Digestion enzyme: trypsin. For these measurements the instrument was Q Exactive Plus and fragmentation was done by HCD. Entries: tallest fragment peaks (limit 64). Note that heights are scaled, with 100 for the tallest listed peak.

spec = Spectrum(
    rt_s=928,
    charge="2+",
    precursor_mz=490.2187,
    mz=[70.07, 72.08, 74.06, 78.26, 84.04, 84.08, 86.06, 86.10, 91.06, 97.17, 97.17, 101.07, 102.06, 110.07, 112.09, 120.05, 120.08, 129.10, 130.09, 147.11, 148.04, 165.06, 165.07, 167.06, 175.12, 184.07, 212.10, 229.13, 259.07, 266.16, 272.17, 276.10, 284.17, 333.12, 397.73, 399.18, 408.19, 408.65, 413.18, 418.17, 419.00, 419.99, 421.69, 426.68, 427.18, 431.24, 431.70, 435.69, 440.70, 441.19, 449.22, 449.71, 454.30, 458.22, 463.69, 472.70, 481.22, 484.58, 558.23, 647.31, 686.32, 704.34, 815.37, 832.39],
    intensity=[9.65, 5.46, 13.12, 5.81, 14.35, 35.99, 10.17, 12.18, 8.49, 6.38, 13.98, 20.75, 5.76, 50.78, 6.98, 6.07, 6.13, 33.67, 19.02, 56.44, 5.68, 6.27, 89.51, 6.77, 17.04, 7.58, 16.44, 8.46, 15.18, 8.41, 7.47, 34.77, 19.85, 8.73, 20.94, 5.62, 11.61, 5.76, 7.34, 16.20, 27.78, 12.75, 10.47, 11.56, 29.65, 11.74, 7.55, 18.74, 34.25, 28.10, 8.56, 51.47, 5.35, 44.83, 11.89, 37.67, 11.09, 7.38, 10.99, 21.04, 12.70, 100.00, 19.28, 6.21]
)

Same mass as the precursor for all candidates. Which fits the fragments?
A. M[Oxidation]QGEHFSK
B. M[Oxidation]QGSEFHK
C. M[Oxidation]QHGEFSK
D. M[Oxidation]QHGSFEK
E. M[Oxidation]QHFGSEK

Option: B; peptide: M[Oxidation]QGSEFHK. Count of matched b and y ions: 6 for A, 8 for B, 4 for C, 4 for D and 4 for E.

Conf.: near certain, 99%
Annotation: 147.11 = y1, 284.17 = y2, 431.24 = y3, 647.31 = y5, 704.34 = y6, 832.39 = y7, 276.10 = b2, 333.12 = b3, 129.10 = y1-H2O, 130.09 = y1-NH3, 266.16 = y2-H2O, 686.32 = y6-H2O, 815.37 = y7-NH3, 408.19 = y7-NH3²⁺, 212.10 = b2-CH4SO, 259.07 = b2-NH3, 408.65 = b7-NH3²⁺, 120.05 = a1, 458.22 = precursor-CH4SO²⁺, 481.22 = precursor-H2O²⁺, 84.04 = E-H2O immonium, 84.08 = K-NH3 immonium, 101.07 = Q immonium, 102.06 = E immonium, 110.07 = H immonium, 120.08 = F immonium